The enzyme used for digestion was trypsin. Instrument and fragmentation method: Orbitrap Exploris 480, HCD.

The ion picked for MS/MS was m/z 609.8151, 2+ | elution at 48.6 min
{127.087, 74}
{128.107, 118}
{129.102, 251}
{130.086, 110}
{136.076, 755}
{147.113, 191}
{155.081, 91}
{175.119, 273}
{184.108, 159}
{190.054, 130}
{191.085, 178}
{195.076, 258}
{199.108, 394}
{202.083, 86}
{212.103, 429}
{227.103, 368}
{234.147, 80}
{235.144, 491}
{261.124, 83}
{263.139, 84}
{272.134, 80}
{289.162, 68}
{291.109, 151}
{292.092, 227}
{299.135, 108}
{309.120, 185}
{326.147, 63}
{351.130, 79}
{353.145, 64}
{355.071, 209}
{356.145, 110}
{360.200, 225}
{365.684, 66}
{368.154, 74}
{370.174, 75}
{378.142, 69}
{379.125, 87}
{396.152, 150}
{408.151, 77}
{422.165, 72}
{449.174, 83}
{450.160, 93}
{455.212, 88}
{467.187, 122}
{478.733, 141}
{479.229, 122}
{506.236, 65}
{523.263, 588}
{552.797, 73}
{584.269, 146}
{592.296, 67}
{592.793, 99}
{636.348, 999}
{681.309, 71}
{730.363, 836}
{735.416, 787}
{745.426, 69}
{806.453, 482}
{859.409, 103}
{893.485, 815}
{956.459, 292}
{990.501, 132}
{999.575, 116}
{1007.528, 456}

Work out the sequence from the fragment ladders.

Precursor m/z 609.8151 at 2+ works out to 1217.616 Da neutral mass.

y ions: C-terminus first, starting mass water plus a proton (19.018):
y1 175.119: +156.101 = R
y2 289.162: +114.043 = N
y3 360.200: +71.038 = A
y4 523.263: +163.063 = Y
y5 636.348: +113.085 = L/I
y6 735.416: +99.068 = V
y7 806.453: +71.037 = A
y8 893.485: +87.032 = S
y9 1007.528: +114.043 = N
Step from the final y ion to the whole peptide (MH+): 211.09 = possibly N + P (order not shown)

b ions, from the N-terminus, starting at a proton (1.007):
b2 212.103: +211.096 = possibly N + P (order not shown)
b3 326.147: +114.044 = N

Partial sequence: <gap 211.096>NSAVLYANR. L is written for L/I.

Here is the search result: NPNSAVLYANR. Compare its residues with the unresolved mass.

211.096 Da is NP, whose residues add up to 211.096.
Peptide mass: 1217.615 Da (calculated).

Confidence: 0.99
Interpreted peaks: y5 at 636.348 | y8 at 893.485 | y6 at 735.416 | imm(Y) at 136.076 | y4 at 523.263 | y7 at 806.453 | y9 at 1007.528 | b2 at 212.103 | y1 at 175.119 | b2-NH3 at 195.076 | y3 at 360.200 | b3-NH3 at 309.120 | a2 at 184.108 | b4-NH3 at 396.152 | y9-NH3 at 990.501 | b5-NH3 at 467.187 | int PNS at 299.135 | int NS at 202.083 | y2-NH3 at 272.134 | int PNSA at 370.174 | y10++ at 552.797 | y2 at 289.162 | y4-NH3 at 506.236 | b3 at 326.147